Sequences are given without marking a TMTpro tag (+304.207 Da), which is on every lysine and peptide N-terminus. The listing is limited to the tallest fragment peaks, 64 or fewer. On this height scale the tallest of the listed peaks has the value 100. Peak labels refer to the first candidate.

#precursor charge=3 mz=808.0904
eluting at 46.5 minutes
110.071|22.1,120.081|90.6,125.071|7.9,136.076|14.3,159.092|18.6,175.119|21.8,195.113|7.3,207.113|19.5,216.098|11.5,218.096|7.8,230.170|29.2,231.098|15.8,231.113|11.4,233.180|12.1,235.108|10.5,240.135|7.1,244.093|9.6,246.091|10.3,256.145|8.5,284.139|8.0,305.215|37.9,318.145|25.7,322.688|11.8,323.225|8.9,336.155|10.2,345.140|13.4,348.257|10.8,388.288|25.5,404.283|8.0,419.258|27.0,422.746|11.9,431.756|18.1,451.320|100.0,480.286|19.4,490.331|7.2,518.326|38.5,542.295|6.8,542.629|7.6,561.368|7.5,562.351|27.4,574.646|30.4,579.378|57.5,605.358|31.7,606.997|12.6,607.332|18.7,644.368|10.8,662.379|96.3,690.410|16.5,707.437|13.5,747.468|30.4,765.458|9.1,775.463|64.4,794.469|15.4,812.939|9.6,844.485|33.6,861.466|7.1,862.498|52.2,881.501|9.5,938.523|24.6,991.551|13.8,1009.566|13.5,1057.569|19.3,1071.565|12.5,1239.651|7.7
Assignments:
* 451.320 = y1
* 579.378 = y2
* 707.437 = y3
* 794.469 = y4
* 881.501 = y5
* 938.523 = y6
* 419.258 = b1
* 518.326 = b2
* 605.358 = b3
* 662.379 = b4
* 775.463 = b5
* 862.498 = b6
* 1009.566 = b7
* 1239.651 = b9
* 561.368 = y2-H2O
* 562.351 = y2-NH3
* 690.410 = y3-NH3
* 644.368 = b4-H2O
* 844.485 = b6-H2O
* 991.551 = b7-H2O
* 490.331 = a2
* 747.468 = a5
* 207.113 = internal SF-CO
* 216.098 = internal SQ
* 218.096 = internal NM-CO
* 231.098 = internal TE
* 235.108 = internal SF
* 244.093 = internal EN
* 246.091 = internal NM
* 318.145 = internal SFT-H2O
* 336.155 = internal SFT
* 345.140 = internal TEN
* 120.081 = Imm-F
* 305.215 = tag ion
Best match: NVSGISFTENMGSSQQK (high)
Modified residues: only the fixed ones | Formula: C90[13C]14H170N24[15N]4O35S | Mass error: +1.6 ppm | Backbone bonds with an ion: 14 of 16 | Neutral mass: 2421.249 Da

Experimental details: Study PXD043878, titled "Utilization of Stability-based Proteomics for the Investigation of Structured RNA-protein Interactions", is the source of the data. Biological source: Homo sapiens. Experimental condition: strain: LNCaP; material: nuclear lysate. The proteins underwent trypsin digestion. The measurements used Orbitrap Exploris 480 as the mass spectrometer and HCD for fragmentation.